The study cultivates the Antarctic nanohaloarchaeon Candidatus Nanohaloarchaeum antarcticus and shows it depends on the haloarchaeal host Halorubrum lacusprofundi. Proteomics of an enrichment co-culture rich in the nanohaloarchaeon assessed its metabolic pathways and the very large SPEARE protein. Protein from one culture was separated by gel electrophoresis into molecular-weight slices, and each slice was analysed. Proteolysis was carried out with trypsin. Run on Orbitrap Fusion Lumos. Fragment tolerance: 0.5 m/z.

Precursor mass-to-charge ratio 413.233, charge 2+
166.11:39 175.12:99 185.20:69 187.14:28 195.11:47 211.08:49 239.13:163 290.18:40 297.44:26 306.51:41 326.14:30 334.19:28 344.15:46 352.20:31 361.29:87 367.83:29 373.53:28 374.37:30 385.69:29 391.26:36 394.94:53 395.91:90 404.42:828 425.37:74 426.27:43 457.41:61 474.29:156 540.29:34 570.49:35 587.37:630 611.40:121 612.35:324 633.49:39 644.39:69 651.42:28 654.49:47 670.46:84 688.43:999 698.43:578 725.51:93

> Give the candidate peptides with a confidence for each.
HTLIGER
Conf.: 99%

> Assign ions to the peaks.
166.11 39 n/a
175.12 99 y1
185.20 69 n/a
187.14 28 n/a
195.11 47 n/a
211.08 49 a2
239.13 163 b2
290.18 40 n/a
297.44 26 n/a
306.51 41 n/a
326.14 30 n/a
334.19 28 b3-H2O
344.15 46 y3-NH3
352.20 31 b3
361.29 87 y3
367.83 29 n/a
373.53 28 n/a
374.37 30 n/a
385.69 29 n/a
391.26 36 n/a
394.94 53 n/a
395.91 90 n/a
404.42 828 precursor-H2O++
425.37 74 n/a
426.27 43 n/a
457.41 61 n/a
474.29 156 y4
540.29 34 n/a
570.49 35 n/a
587.37 630 y5
611.40 121 n/a
612.35 324 n/a
633.49 39 n/a
644.39 69 n/a
651.42 28 b6
654.49 47 n/a
670.46 84 y6-H2O
688.43 999 y6
698.43 578 n/a
725.51 93 n/a

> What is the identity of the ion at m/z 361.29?
The peak at m/z 361.29 is the ion y3, which here means the last 3 residues (GER), charge 1+.